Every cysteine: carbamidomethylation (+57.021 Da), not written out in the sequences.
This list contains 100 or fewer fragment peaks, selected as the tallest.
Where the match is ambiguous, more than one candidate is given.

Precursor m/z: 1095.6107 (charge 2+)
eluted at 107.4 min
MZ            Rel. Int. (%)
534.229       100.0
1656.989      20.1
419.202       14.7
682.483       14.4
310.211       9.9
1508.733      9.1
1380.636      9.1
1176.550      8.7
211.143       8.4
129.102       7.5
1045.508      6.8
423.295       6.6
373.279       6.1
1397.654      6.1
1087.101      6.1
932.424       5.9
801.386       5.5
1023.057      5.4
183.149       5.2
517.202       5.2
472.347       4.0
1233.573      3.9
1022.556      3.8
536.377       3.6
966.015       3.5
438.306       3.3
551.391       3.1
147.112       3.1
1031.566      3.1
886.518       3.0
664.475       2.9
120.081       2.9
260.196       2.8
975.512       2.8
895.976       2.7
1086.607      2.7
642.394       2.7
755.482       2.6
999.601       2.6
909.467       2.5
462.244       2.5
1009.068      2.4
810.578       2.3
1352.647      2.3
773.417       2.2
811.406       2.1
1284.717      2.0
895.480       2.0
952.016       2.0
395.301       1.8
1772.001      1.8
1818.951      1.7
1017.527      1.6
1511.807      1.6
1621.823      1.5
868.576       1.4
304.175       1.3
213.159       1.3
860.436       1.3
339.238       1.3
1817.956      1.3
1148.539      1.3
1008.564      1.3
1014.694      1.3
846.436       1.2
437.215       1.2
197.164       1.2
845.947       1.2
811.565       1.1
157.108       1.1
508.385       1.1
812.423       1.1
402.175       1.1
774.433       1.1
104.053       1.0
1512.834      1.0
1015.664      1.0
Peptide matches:
* RFDDPGLMLMGFKPLVLLK (prob. 0.99)
PTMs: none
Chemical formula: C103H168N24O24S2
Theoretical neutral mass: 2189.2105 Da
Share of listed intensity explained: 81%
Bonds covered: 14 of 18
Measured neutral mass: 2189.207 Da
What each peak is: imm M (104.05); imm F (120.08); y1-H2O (129.10); y1 (147.11); internal PL-CO (183.15); internal PL (211.14); internal LV (213.16); y2 (260.20); b2 (304.18); internal PLV (310.21); internal KPL (339.24); y3 (373.28); b3-NH3 (402.18); b3 (419.20); internal PLVL (423.30); internal KPLV (438.31); y4 (472.35); b4-NH3 (517.20); b4 (534.23); internal PLVLL (536.38); y6 (682.48); b7 (801.39); y7 (810.58); y16²⁺ (886.52); b16²⁺ (909.47); b8 (932.42); b17²⁺ (966.02); b18²⁺ (1022.56); b18²⁺+i (1023.06); b9 (1045.51); precursor-H2O²⁺ (1086.61); precursor-NH3²⁺ (1087.10); b10 (1176.55); b11 (1233.57); a12 (1352.65); b12 (1380.64); b13 (1508.73); y15 (1656.99); y16 (1772.00)

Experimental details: The analysed material came from Homo sapiens. Experimental condition: material: cultured cells; method: SILAC triplex (light, medium, heavy), Q Exactive HCD DDA; mixed cell types: embryonic stem cells, embryonic stem cell-derived MSC, bone marrow-derived MSC; extract: nuclear protein fraction; fraction: 12. Digestion enzyme: trypsin. Tandem mass spectra were obtained by HCD.